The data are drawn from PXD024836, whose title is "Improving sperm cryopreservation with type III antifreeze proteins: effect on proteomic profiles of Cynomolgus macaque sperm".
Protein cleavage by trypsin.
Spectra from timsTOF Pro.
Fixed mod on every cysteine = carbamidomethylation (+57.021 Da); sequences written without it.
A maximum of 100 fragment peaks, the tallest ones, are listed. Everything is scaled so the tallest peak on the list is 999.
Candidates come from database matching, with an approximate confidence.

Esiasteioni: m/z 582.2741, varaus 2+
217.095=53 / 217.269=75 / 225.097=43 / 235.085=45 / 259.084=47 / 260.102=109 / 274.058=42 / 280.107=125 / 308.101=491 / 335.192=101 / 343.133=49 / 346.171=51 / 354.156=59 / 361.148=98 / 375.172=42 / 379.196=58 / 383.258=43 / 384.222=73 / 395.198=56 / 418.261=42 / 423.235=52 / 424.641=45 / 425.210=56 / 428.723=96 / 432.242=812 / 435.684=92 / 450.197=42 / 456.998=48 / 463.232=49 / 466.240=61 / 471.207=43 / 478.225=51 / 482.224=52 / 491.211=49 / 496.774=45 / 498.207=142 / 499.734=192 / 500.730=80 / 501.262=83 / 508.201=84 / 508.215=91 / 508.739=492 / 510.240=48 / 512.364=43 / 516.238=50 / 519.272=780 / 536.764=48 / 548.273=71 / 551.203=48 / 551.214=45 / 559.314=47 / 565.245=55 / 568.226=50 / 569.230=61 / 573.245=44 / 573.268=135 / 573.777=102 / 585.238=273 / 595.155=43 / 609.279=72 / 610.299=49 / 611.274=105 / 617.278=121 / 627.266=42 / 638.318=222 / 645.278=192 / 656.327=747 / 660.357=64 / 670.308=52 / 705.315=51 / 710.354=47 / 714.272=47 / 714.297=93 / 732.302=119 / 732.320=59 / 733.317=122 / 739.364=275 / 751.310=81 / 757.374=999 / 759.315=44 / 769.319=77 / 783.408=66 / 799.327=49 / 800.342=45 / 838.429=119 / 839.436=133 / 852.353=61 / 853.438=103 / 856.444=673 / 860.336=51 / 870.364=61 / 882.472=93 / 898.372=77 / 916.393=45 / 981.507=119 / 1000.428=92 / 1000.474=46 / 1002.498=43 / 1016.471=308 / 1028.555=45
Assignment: FCVTHSPSTK, probability 99%
Formula: C50H78N14O16S
Bond coverage: 8 of 9
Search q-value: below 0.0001
Assignments: {"y7": 757.374, "y4": 432.242, "y5": 519.272, "y6": 656.327, "y8": 856.444, "y9²⁺": 508.739, "b2": 308.101, "y9": 1016.471, "y7-H2O": 739.364, "y6-H2O": 638.318, "y9-H2O²⁺": 499.734, "b5": 645.278, "int CVTH": 498.207, "precursor-H2O²⁺": 573.268, "a2": 280.107, "a5": 617.278, "y8-H2O": 838.429, "int CV": 260.102, "y3": 335.192, "int CVT": 361.148, "y8²⁺": 428.723, "b6-H2O": 714.297, "b4": 508.215, "y5-H2O": 501.262, "b8-H2O": 898.372, "b6": 732.320, "y7²⁺": 379.196, "int VTHS": 425.210, "b8": 916.393, "int HS": 225.097, "b5-H2O": 627.266}